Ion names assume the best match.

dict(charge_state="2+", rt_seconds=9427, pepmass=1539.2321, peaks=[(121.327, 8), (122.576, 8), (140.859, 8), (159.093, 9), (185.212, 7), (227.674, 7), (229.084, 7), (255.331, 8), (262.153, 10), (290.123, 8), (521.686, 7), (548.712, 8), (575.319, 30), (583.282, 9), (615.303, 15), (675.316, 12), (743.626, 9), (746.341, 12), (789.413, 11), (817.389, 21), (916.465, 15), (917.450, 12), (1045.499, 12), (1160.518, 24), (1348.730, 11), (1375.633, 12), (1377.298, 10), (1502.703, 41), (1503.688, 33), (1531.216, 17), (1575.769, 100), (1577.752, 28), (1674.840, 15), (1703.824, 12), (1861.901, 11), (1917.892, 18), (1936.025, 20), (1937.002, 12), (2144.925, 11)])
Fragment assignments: 262.153 y(2) | 575.319 y(5) | 789.413 y(7) | 1575.769 y(14) | 1674.840 y(15) | 675.316 b(6) | 746.341 b(7) | 817.389 b(8) | 916.465 b(9) | 1045.499 b(10) | 1160.518 b(11) | 1502.703 b(14) | 159.093 immonium W
Likeliest peptide: KGSSWEAAVEDGWVPGENLFEVDEAISR, 0.90
Explained intensity: 50% | Bond coverage: 11 of 27 | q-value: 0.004 | Protein: Ketol-acid reductoisomerase, mitochondrial (ILV5, A0A1D8PPG7) | Protein positions: 115-142 | Residues the ladder does not order: K1-E6, G12-W13, P15-E21, V22-D23, E24-I26, S27-R28

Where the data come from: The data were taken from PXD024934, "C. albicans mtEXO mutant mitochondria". In terms of species, the sample is from Candida albicans. Recorded for this sample: material: isolated mitochondria; extract: FASP trypsin digest. The digest was prepared with trypsin. Precursors were fragmented using HCD; instrument: LTQ Orbitrap Elite.